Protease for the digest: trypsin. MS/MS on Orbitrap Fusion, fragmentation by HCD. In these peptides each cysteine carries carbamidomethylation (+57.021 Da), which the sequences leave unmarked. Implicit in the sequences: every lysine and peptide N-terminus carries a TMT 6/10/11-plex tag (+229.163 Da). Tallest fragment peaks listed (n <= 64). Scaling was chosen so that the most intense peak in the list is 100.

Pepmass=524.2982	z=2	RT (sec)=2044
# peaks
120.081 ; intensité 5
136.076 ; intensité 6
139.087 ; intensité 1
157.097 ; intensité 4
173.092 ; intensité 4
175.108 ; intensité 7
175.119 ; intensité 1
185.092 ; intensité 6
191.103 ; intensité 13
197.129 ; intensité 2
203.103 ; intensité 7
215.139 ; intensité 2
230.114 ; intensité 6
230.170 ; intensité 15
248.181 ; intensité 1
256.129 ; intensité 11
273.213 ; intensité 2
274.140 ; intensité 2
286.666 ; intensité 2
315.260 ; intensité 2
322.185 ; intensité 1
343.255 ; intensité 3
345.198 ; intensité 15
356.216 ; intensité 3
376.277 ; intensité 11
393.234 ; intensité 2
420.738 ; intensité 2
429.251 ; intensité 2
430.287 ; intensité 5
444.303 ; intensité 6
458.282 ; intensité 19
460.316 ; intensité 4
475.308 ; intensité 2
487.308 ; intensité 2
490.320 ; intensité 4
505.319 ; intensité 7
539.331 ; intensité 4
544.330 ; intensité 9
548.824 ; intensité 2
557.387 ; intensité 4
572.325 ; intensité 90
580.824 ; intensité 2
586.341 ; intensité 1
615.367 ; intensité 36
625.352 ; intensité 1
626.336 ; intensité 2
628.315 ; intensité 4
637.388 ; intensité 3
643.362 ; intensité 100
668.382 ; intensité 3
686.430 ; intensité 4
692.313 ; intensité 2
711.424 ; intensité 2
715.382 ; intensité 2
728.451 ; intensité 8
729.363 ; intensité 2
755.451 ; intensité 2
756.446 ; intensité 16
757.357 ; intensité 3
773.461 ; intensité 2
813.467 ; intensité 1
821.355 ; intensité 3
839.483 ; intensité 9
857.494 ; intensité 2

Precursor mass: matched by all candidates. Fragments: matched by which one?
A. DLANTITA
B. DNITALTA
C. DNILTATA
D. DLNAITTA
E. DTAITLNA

Best fit: D
b and y ions matched: 5 for A, 4 for B, 4 for C, 7 for D and 1 for E.

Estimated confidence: high, 99%
Explained peaks: 173.092 y2-H2O | 175.108 int. TT-CO | 185.092 int. TT-H2O | 191.103 y2 | 197.129 int. IT-H2O | 203.103 int. TT | 215.139 int. IT | 230.170 whole tag | 274.140 y3-H2O | 345.198 b1 | 430.287 a2 | 458.282 b2 | 544.330 a3 | 572.325 b3 | 615.367 a4 | 625.352 b4-H2O | 626.336 b4-NH3 | 643.362 b4 | 728.451 a5 | 756.446 b5 | 839.483 b6-H2O | 857.494 b6